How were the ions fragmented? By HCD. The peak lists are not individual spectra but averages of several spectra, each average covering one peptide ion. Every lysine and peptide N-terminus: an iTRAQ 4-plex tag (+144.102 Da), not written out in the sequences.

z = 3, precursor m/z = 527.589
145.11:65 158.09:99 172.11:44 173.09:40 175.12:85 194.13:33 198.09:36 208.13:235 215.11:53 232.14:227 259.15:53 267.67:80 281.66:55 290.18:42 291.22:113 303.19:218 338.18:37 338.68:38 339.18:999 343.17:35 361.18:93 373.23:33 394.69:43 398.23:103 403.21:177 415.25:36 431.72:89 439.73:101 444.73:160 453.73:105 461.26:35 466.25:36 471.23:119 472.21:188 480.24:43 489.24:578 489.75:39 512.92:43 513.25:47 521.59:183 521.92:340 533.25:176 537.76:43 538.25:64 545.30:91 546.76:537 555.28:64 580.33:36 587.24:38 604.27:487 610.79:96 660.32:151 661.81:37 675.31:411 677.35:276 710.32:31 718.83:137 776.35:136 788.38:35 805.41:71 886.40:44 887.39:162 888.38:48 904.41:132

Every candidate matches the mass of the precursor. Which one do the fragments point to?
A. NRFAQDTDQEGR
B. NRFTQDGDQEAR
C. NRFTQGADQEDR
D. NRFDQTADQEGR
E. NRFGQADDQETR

NRFDQTADQEGR, labeled D. Matched b and y fragment ions: 13 for A, 8 for B, 6 for C, 20 for D and 7 for E.

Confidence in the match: 0.99
Fragment assignments: b4 2+ (339.18), y4 (489.24), b8 2+ (546.76), y5 (604.27), y6 (675.31), prec-NH3 3+ (521.92), b4 (677.35), b2 2+ (208.13), y2 (232.14), y4-NH3 (472.21), prec-H2O 3+ (521.59), b5 2+ (403.21), y8-NH3 (887.39), b6-H2O 2+ (444.73), b4-NH3 (660.32), y7 (776.35), y8 (904.41), y4-H2O (471.23), b6 2+ (453.73), b2-NH3 (398.23), y1-NH3 (158.09), b9 2+ (610.79), y3 (361.18), b3-NH3 (545.30), y1 (175.12), b5 (805.41), intact tag (145.11), b8-NH3 2+ (538.25), b3 2+ (281.66), b1 (259.15), y2-NH3 (215.11), y8-NH3 M+1 (888.38), y8-H2O (886.40), b8-H2O 2+ (537.76), b7-H2O 2+ (480.24), b5-NH3 2+ (394.69), internal TA (173.09), y5-NH3 (587.24), y11 2+ (661.81), b2 (415.25), b5-NH3 (788.38), y3-H2O (343.17)